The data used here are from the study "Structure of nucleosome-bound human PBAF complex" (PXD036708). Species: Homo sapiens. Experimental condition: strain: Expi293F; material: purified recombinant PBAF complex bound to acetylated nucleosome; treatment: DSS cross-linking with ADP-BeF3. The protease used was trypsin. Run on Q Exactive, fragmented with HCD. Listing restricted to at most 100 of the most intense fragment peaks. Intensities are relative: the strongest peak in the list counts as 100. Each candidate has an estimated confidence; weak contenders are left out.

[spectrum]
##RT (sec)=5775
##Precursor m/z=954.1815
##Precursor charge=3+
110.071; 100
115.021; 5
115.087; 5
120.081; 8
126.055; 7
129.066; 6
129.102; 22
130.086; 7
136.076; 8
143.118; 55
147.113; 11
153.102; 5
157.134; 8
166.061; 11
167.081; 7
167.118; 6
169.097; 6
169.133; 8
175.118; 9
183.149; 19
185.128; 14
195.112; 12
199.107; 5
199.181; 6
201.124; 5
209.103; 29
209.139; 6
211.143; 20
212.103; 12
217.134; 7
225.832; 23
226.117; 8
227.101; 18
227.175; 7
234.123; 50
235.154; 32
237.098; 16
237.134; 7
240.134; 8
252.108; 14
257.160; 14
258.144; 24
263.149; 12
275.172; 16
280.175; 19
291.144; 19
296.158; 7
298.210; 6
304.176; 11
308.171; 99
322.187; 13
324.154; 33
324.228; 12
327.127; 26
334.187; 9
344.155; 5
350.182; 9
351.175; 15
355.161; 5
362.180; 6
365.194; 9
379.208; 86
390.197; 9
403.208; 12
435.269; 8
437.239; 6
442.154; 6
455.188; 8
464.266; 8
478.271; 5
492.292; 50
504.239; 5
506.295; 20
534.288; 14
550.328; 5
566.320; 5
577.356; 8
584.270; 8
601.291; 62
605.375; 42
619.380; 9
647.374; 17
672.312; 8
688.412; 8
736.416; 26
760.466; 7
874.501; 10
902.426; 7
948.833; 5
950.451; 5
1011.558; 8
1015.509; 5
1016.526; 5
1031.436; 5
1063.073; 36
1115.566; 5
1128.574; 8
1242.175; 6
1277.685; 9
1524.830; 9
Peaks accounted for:
110.07 imm H
129.10 y1-H2O
130.09 y1-NH3
143.12 a1
147.11 y1
157.13 AL-CO internal
167.12 PP-CO internal
183.15 PI-CO internal
185.13 AL internal
195.11 PP internal
199.11 PE-CO internal
199.18 LL-CO internal
201.12 IS internal
209.10 HA internal
209.14 HV-CO internal
211.14 PI internal
212.10 PN internal
227.10 PE internal
227.18 LL internal
237.13 HV internal
252.11 NH internal
257.16 y2-H2O
258.14 y2-NH3
275.17 y2
280.18 a2
298.21 ALL internal
308.17 b2
322.19 HAL internal
324.15 PPE internal
324.23 PII internal
327.13 DPN internal
351.18 NHV internal
365.19 INH internal
379.21 b3
390.20 y3
435.27 HALL internal
437.24 PEPI internal
442.15 DPND internal
455.19 PNDQ internal
492.29 b4
504.24 y4
534.29 PPEPI internal
584.27 y5-NH3
601.29 y5
605.38 b5
647.37 PPEPII internal
688.41 PIIINH internal
736.42 b6
902.43 y8
1015.51 y9
1063.07 y19++
1128.57 y20++
Proposed peptide: [Carbamidomethyl]-LHALLMPPEPIIINHVISVDPNDQK [more likely than not, 70%]
Neutral mass: 2859.523 Da